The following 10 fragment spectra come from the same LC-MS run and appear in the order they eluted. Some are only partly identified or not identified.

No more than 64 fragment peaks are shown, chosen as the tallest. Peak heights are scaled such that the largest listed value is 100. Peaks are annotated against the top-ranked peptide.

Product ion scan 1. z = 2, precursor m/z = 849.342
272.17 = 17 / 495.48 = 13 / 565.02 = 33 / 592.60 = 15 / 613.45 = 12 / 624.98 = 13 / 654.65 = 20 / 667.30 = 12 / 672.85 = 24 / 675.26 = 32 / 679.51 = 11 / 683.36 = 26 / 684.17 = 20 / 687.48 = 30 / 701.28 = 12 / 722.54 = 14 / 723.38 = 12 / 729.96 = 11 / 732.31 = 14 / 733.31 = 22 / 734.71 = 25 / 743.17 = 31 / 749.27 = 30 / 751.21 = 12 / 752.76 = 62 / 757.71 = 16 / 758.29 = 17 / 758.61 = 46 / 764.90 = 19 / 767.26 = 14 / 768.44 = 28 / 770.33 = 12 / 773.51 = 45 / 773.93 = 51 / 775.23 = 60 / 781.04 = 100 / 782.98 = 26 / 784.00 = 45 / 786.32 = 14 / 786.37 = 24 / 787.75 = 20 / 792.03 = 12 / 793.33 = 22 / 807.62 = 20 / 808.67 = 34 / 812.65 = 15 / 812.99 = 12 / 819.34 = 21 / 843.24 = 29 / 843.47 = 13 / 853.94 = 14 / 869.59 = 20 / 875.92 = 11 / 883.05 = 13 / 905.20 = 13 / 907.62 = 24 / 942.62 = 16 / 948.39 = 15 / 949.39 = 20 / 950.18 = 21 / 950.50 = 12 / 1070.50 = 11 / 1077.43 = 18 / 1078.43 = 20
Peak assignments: 733.31 is y7 iso1 | 819.34 is y8 | 1078.43 is y10 iso1 | 949.39 is y9 iso1 | 1077.43 is y10 | 272.17 is y2 | 948.39 is y9 | 732.31 is y7
First choice: SSTDTQEESGC(cam)GDAPR via the M+1 peak
Confidence: 85%
Competing matches: none
PTMs: carbamidomethylation on C11; Order not fixed by the main ion series: S1-Q6, G10-A14, P15-R16

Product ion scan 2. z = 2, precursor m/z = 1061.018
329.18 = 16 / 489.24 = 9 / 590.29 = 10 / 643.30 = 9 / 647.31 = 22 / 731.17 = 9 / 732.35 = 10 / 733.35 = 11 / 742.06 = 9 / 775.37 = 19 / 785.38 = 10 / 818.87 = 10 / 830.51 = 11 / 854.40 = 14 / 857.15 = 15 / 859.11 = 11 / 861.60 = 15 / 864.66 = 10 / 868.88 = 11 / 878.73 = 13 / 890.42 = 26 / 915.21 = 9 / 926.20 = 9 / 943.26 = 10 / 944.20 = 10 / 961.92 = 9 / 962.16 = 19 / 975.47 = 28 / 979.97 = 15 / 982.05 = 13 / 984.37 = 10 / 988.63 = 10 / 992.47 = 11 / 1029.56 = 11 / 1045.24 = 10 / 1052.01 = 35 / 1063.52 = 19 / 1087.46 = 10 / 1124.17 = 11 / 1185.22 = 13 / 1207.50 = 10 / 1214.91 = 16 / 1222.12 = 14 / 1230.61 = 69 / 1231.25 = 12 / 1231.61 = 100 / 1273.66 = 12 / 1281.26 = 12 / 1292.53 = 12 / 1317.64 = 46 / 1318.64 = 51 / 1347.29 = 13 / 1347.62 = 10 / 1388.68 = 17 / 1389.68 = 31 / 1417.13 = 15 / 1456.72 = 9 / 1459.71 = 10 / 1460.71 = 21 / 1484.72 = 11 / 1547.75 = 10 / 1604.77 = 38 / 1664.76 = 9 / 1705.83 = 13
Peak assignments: 1231.61 is y12 iso1 | 1230.61 is y12 | 1318.64 is y13 iso1 | 1317.64 is y13 | 1052.01 is parent-NH3^2 | 1389.68 is y14 iso1 | 890.42 is b11 | 647.31 is y6 | 1460.71 is y15 iso1 | 775.37 is y7 | 1388.68 is y14 | 329.18 is b4 | 733.35 is b9 iso1 | 1459.71 is y15 | 785.38 is b10-H2O | 732.35 is b9 | 590.29 is y5 | 643.30 is b8-H2O | 489.24 is y4
First choice: LGSASTGSAASPASSLQGTQEGR via the M+1 peak
Confidence: 90%
Competing matches: none
PTMs: none; Order not fixed by the main ion series: L1-A4, S5-S8, P12-L16, Q20-R23

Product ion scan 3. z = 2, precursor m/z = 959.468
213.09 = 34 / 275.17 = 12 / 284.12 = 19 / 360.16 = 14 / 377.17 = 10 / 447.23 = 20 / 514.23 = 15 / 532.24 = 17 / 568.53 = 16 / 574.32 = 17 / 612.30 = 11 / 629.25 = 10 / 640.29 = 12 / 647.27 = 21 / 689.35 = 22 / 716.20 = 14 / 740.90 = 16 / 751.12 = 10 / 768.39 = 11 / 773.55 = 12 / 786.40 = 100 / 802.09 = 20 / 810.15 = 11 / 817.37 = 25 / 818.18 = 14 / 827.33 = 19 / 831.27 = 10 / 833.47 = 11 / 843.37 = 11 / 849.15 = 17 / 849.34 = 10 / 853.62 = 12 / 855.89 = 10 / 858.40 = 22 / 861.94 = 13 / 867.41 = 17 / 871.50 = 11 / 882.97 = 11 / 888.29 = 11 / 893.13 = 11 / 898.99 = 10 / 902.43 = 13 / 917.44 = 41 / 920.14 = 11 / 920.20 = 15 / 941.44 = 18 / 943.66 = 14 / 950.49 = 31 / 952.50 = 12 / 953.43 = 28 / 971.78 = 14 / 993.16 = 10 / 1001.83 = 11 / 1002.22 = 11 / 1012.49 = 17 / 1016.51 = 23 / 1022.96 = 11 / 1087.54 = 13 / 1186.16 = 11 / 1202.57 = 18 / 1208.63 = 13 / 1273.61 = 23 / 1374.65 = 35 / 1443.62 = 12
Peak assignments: 786.40 is y7 | 917.44 is y8 | 1374.65 is y13 | 1273.61 is y12 | 1016.51 is y9 | 858.40 is y16-H2O^2 | 689.35 is y6 | 647.27 is int PDFTAD | 284.12 is int APD | 1202.57 is y11 | 532.24 is int PDFTA | 574.32 is y5 | 867.41 is y16^2 | 360.16 is int PDF | 1087.54 is y10 | 902.43 is b9 | 275.17 is y2 | 640.29 is int PN(deam)GEIQ | 768.39 is y7-H2O
First choice: IAPDFTADAVMPN(deam)GEIQK
Confidence: 99%
Competing matches: none
PTMs: deamidation on N13; Order not fixed by the main ion series: I1-A2, P3-F5, G14-I16, Q17-K18

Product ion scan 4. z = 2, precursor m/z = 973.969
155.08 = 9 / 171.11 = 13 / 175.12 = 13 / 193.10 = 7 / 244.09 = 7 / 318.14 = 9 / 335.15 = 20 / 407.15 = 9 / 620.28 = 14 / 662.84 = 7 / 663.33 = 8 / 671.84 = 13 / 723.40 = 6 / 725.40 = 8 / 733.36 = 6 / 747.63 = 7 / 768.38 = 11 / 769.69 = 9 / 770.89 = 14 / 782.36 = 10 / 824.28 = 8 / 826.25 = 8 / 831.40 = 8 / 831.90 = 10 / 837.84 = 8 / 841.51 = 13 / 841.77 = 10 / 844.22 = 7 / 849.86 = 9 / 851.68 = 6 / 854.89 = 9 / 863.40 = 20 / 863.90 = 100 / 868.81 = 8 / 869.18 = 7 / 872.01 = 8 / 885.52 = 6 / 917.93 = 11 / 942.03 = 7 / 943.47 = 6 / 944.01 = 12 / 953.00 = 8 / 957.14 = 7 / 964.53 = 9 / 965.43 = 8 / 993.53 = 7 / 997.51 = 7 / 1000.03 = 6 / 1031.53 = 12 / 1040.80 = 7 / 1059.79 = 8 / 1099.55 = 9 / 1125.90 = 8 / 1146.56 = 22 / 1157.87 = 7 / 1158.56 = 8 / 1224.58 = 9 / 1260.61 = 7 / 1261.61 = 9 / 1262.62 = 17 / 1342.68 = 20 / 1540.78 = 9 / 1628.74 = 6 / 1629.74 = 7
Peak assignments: 1146.56 is y10 | 1342.68 is y12 | 335.15 is y2 | 770.89 is y14^2 | 620.28 is y5 | 671.84 is y12^2 | 175.12 is y1 | 1031.53 is y9 | 1540.78 is y14 | 407.15 is b3 | 663.33 is y12-NH3^2 | 244.09 is b2 | 662.84 is y12-H2O^2 | 733.36 is y6
First choice: ENYPTPVN(deam)GQLLGIDC(cam)R
Confidence: 99%
Competing matches: none
PTMs: deamidation on N8 and carbamidomethylation on C16; Order not fixed by the main ion series: E1-N2, P4-T5, P6-V7, G9-L11, G13-D15

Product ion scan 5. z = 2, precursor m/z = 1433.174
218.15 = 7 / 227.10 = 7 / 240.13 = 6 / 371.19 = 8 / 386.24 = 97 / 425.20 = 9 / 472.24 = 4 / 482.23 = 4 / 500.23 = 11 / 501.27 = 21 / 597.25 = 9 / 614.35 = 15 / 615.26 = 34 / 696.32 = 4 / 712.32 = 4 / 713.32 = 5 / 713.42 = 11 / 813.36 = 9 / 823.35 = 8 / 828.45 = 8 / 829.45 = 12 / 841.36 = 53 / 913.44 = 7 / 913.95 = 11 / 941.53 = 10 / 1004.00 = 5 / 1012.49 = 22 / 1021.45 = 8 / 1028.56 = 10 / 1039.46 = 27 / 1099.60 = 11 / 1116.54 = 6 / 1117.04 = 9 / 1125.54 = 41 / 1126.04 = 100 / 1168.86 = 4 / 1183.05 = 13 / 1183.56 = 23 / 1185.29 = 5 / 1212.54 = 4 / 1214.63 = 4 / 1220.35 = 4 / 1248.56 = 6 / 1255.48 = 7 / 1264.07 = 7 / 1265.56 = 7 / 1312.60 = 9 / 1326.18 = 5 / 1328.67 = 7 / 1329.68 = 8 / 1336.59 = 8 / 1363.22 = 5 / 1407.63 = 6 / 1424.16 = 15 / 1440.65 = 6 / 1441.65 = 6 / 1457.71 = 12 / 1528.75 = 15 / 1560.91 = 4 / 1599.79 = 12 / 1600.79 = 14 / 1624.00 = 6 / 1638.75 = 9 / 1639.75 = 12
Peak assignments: 1126.04 is y22^2 iso1 | 386.24 is y4 | 841.36 is b8 | 1125.54 is y22^2 | 615.26 is b6 | 1039.46 is b10 | 1183.56 is y23^2 iso1 | 1012.49 is y20^2 | 501.27 is y5 | 614.35 is y6 | 1424.16 is parent-NH3^2 | 1528.75 is y15 | 1600.79 is y16 iso1 | 1183.05 is y23^2 | 1599.79 is y16 | 1457.71 is y14 | 829.45 is y8 iso1 | 1099.60 is y11 | 500.23 is b5 | 713.42 is y7 | 913.95 is y18^2 iso1 | 941.53 is y9 | 1028.56 is y10 | 597.25 is b6-H2O | 1117.04 is y22-H2O^2 iso1 | 425.20 is int PEPT | 813.36 is a8 | 823.35 is b8-H2O | 1021.45 is b10-H2O | 828.45 is y8 | 1329.68 is y13 iso1 | 371.19 is b4 | 1336.59 is b13 | 227.10 is int PE | 1265.56 is b12 | 1328.67 is y13 | 913.44 is y18^2 | 218.15 is y2 | 1116.54 is y22-H2O^2 | 240.13 is int PAA | 1407.63 is b14 | 713.32 is b7 iso1 | 712.32 is b7 | 1214.63 is y12 | 472.24 is a5 | 482.23 is b5-H2O
First choice: AGLEEDPEPTPEAAENDASLDVLDPAAK via the M+1 peak
Confidence: 99%
Competing matches: none
PTMs: none; Order not fixed by the main ion series: A1-E4, P9-T10, P11-E12, P25-A26, A27-K28

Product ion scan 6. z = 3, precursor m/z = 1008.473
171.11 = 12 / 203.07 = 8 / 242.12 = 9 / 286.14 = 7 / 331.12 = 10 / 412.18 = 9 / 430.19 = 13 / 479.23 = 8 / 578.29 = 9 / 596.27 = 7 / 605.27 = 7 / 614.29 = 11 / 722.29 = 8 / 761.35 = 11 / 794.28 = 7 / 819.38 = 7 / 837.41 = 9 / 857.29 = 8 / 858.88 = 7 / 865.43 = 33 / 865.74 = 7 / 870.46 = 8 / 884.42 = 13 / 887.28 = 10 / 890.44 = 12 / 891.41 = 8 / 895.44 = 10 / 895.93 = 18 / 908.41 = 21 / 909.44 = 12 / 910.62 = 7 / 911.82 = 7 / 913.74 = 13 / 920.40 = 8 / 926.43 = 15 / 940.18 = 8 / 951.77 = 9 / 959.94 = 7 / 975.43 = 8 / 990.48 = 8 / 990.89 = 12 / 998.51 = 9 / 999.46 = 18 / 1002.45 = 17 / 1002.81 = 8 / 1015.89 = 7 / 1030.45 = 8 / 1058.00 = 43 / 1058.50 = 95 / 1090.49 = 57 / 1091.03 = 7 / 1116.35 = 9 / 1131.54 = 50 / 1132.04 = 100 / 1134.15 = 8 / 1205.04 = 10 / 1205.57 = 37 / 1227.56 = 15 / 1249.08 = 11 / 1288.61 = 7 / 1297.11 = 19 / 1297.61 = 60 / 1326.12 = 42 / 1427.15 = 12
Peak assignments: 1132.04 is y21^2 iso1 | 1058.50 is y20^2 iso1 | 1297.61 is y24^2 iso1 | 1090.49 is y11 | 1131.54 is y21^2 | 1058.00 is y20^2 | 908.41 is b9 | 1297.11 is y24^2 | 999.46 is y19-H2O^2 | 1227.56 is y12 | 430.19 is b5 | 171.11 is b2 | 761.35 is b8 | 331.12 is int ESN | 412.18 is b5-H2O | 975.43 is y10-H2O | 479.23 is int PSFF | 959.94 is y18^2 | 605.27 is y12-H2O^2 | 286.14 is b3 | 1288.61 is y24-NH3^2 | 596.27 is b7-H2O
First choice: AVDSGPSFFVPESNTLFHPGC(cam)SPTSAASR via the M+1 peak
Confidence: 85%
Competing matches: none
PTMs: carbamidomethylation on C21; Order not fixed by the main ion series: A1-V2, S4-G5, P6-F8, V10-P11, E12-F17, P19-R29

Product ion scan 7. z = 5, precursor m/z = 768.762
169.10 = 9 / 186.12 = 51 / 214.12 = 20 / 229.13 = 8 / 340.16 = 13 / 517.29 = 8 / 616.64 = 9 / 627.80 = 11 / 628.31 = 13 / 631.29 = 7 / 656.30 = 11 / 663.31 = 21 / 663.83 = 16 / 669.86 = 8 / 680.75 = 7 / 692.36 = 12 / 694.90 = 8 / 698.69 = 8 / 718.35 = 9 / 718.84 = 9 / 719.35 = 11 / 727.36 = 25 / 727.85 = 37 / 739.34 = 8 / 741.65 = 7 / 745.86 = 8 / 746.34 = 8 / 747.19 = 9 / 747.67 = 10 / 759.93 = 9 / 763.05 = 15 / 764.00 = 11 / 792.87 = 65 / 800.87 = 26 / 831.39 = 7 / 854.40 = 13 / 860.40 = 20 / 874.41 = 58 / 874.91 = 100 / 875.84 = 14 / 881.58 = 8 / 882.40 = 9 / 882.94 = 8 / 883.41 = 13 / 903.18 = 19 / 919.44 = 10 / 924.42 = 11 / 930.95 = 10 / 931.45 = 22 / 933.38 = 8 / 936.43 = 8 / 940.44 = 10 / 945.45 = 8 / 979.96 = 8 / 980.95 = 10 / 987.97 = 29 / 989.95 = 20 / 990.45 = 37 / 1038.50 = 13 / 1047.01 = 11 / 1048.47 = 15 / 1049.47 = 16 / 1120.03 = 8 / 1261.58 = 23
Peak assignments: 874.91 is y14^2 iso1 | 792.87 is y13^2 | 874.41 is y14^2 | 186.12 is a2 | 990.45 is b18^2 iso1 | 987.97 is y16^2 | 800.87 is b15^2 | 727.36 is y12^2 | 1261.58 is b11 | 931.45 is y15^2 iso1 | 989.95 is b18^2 | 214.12 is b2 | 883.41 is b8 iso1 | 854.40 is a8 | 1038.50 is y17^2 | 628.31 is y10^2 iso1 | 340.16 is int PGGQ | 924.42 is b17-NH3^2 | 627.80 is y10^2 | 930.95 is y15^2 | 980.95 is b18-H2O^2 | 718.84 is y12-NH3^2 | 882.40 is b8 | 718.35 is y12-H2O^2 | 1120.03 is y18^2 | 631.29 is b11^2
First choice: NVSSEVHEHEIPGGQYTNLYMQAYSLGMADRWR via the M+1 peak
Confidence: 90%
Competing matches: none
PTMs: none; Order not fixed by the main ion series: N1-V2, S3-E8, H9-I11, P12-Q15, Q22-A23, Y24-R33

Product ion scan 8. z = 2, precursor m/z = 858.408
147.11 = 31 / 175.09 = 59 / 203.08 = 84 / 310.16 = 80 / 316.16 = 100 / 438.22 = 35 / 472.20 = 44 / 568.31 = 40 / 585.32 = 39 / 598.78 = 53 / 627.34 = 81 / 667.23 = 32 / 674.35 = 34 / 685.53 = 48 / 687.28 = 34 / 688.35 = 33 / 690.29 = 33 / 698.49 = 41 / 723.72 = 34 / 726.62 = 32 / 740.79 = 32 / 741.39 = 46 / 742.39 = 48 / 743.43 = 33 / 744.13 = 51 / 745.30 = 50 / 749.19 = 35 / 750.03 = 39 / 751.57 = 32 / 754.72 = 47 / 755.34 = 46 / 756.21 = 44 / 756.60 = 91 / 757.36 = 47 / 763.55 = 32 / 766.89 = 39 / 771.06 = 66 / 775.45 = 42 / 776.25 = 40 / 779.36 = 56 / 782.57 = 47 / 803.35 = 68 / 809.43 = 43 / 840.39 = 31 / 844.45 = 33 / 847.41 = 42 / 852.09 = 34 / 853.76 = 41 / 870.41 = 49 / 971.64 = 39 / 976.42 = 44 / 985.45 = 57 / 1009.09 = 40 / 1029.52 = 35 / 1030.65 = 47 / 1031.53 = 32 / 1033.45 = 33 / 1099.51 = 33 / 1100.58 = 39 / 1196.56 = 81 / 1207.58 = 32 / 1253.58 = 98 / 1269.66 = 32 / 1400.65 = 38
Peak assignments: 316.16 is b3 | 1253.58 is y11 | 203.08 is b2 | 1196.56 is y10 | 985.45 is y8 | 598.78 is y10^2 | 757.36 is y13^2 | 1400.65 is y12 | 1099.51 is y9 | 147.11 is y1
First choice: AMLFGPNNDAN(deam)LFYK
Confidence: 50%
Competing matches: AMLFGPNN(deam)DANLFYK [30%]; AMLFGPN(deam)NDANLFYK [15%]
The peaks do not settle the modification site.

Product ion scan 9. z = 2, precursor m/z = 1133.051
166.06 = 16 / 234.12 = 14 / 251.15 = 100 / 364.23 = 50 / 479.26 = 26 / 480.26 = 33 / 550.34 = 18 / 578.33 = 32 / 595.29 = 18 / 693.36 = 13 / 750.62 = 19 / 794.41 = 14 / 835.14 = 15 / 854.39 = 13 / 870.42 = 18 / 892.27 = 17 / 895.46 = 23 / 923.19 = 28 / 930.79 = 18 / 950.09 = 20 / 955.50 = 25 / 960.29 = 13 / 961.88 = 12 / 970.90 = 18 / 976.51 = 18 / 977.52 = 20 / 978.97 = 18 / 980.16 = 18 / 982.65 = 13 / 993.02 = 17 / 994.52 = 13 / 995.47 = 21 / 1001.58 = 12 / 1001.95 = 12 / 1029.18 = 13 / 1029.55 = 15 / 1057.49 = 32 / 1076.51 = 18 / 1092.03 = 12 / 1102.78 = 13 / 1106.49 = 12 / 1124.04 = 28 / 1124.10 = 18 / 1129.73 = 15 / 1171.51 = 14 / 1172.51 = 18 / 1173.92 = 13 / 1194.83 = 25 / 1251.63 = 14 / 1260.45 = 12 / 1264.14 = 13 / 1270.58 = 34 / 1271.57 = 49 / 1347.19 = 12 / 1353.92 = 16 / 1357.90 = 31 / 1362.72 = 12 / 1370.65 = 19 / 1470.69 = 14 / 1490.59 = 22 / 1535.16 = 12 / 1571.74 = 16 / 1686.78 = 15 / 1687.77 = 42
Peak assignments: 251.15 is b2 | 364.23 is b3 | 1271.57 is y10 iso1 | 1687.77 is y14 iso1 | 1270.58 is y10 | 480.26 is y3 | 578.33 is b5 | 1124.04 is parent-NH3^2 | 479.26 is b4 | 895.46 is b8 | 977.52 is b9-H2O iso1 | 1172.51 is y9 iso1 | 550.34 is a5 | 595.29 is y4 | 870.42 is y6 | 976.51 is b9-H2O | 1571.74 is y13 | 1686.78 is y14 | 1171.51 is y9 | 1470.69 is y12 | 794.41 is b7 | 693.36 is b6 | 994.52 is b9
First choice: LHIDVDTTVVDADFQDFWK via the M+1 peak
Confidence: 99%
Competing matches: none
PTMs: none; Order not fixed by the main ion series: L1-H2, D11-D13, F14-Q15, F17-K19

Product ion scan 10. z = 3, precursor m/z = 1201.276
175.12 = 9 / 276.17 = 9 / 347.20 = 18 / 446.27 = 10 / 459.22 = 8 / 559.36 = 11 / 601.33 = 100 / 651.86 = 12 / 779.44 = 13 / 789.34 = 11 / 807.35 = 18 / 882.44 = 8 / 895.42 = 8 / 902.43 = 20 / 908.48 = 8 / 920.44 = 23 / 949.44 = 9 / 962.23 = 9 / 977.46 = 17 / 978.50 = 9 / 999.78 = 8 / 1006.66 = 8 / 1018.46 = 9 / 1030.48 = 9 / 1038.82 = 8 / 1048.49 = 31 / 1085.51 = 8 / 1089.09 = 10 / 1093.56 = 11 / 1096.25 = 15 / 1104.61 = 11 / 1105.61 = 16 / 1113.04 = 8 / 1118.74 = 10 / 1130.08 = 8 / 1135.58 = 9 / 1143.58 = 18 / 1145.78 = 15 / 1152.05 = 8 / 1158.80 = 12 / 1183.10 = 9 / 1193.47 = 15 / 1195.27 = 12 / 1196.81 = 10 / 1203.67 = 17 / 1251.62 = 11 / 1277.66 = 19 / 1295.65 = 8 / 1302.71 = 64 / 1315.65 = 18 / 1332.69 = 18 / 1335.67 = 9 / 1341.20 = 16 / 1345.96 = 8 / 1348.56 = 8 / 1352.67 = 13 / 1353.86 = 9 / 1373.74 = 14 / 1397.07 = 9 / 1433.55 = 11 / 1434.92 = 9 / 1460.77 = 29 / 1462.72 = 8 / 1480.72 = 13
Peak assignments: 601.33 is y11^2 | 1302.71 is y12 | 1048.49 is b11 | 1460.77 is y14 | 920.44 is b9 | 902.43 is b9-H2O | 1143.58 is y22^2 | 347.20 is y3 | 1315.65 is b14 | 1332.69 is y27-NH3^2 | 807.35 is b8 | 977.46 is b10 | 1105.61 is y10 iso1 | 1341.20 is y27^2 | 1373.74 is y13 | 779.44 is y7 | 651.86 is y12^2 | 1195.27 is parent-NH3^3 | 789.34 is b8-H2O | 559.36 is y5 | 1104.61 is y10 | 446.27 is y4 | 1030.48 is b11-H2O | 175.12 is y1 | 276.17 is y2 | 908.48 is y8
First choice: AVSSAEDFLGAGPLPAELESQASATPPVEGYIVATR via the M+1 peak
Confidence: 90%
Competing matches: none
PTMs: none; Order not fixed by the main ion series: A1-F8, G12-L14, P15-A22, P27-V28, G30-Y31

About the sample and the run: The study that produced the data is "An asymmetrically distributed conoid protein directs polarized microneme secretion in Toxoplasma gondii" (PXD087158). In terms of species, the sample is from Toxoplasma gondii ME49. Recorded for this sample: extract: streptavidin enrichment of biotinylated proteins, in-gel tryptic digest. Enzyme used for proteolysis: trypsin.